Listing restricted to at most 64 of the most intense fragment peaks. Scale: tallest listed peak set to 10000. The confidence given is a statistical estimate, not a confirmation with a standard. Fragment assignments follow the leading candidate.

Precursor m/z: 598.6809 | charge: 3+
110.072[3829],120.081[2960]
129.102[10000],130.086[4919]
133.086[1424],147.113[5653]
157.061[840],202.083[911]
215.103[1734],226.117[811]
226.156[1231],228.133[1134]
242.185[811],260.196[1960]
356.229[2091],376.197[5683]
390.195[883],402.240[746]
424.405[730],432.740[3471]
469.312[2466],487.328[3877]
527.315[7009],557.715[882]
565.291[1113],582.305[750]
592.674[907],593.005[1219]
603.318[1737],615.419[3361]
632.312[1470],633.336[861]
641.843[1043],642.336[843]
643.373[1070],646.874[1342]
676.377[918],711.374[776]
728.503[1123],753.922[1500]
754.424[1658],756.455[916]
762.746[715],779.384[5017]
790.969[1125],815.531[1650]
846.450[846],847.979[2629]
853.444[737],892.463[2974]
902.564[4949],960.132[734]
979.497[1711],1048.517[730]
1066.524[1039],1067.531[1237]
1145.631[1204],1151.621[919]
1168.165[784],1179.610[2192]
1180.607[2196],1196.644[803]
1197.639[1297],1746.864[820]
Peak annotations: 147.113 y1 | 260.196 y2 | 487.328 y5 | 615.419 y6 | 728.503 y7 | 815.531 y8 | 902.564 y9 | 527.315 y14^3 | 847.979 y15^2 | 215.103 b2 | 632.312 b5 | 779.384 b6 | 390.195 b6^2 | 892.463 b7 | 979.497 b8 | 1066.524 b9 | 1179.610 b10 | 711.374 b13^2 | 129.102 y1-18 | 130.086 y1-17 | 242.185 y2-18 | 1048.517 b9-18 | 1151.621 a10 | 592.674 p-18^3 | 593.005 p-17^3 | 228.133 internal GGL | 356.229 internal LKGG | 565.291 internal FRNF | 120.081 imm(F) | 1067.531 b9 iso1 | 1180.607 b10 iso1
Best match: VDFRNFLSSLKGGLLK
Match probability: 99%
Chemical formula: C83H136N22O22
Backbone bonds with an ion: 12 of 15
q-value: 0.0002
Protein: UPF0711 protein C18orf21 (C18orf21, Q32NC0)
Protein's organism: Homo sapiens
Precursor neutral mass: 1793.021 Da

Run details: Biological source: Homo sapiens. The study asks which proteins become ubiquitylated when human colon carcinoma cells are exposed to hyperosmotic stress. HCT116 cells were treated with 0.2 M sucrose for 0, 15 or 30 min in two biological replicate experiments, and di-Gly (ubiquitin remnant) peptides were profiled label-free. Urea lysis with bortezomib; ubiquitylated proteins captured with biotinylated TR-TUBE and streptavidin beads, trypsin digestion, K-ε-GG antibody enrichment of di-Gly peptides, SDB/GC desalting; label-free LC-MS/MS on Q Exactive. Recorded for this sample: strain: HCT116; material: cells; health: colon carcinoma; treatment: untreated; dose: 0 M; time: 0 min; extract: di-Gly peptide enrichment of TUBE-captured ubiquitylated proteins. Protein digestion was performed with trypsin. Source instrument: Q Exactive.